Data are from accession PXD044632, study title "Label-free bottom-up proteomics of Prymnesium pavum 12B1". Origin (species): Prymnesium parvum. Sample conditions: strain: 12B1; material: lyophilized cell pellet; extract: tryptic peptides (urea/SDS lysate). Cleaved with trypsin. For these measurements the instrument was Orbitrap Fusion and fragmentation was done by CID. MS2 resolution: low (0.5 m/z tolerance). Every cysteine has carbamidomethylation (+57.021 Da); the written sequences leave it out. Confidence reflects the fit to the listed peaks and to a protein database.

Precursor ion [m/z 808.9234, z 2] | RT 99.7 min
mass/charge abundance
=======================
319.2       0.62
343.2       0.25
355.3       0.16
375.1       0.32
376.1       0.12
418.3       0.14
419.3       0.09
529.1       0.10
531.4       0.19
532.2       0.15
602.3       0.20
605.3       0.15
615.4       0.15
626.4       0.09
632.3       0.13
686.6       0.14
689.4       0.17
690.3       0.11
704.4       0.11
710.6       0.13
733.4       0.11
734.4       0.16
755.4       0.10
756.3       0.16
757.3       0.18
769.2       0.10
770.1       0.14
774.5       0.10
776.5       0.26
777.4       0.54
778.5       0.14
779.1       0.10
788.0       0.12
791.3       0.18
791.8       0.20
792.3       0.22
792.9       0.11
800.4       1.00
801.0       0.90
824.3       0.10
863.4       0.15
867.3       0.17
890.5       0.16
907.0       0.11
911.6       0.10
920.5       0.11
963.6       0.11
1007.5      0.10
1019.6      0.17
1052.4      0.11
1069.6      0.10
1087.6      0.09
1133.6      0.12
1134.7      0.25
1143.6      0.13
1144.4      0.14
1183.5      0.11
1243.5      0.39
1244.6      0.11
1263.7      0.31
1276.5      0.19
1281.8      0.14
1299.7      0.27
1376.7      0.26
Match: QLIEDELSSALVSGR
Match confidence: 0.99
Not ruled out: none found
Modifications: none; Molecular formula: C68H117N19O26; Monoisotopic mass: 1615.8417 Da; Explained intensity: 25%; Cleavages seen: 8 of 14; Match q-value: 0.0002; Protein match: Myosin motor domain-containing protein (AB1Y20_003988, A0AB34J8H1); Taxon: Prymnesium parvum; Measured neutral mass: 1615.832 Da; Residues whose order the peaks leave open: Q1-I3, D5-L7, S13-R15
Labelled peaks: 319.2 y3, 418.3 y4, 531.4 y5, 602.3 y6, 689.4 y7, 776.5 y8, 1133.6 y11, 355.3 b3, 824.3 b7-NH3, 1069.6 b10-NH3, 800.4 parent-H2O^2+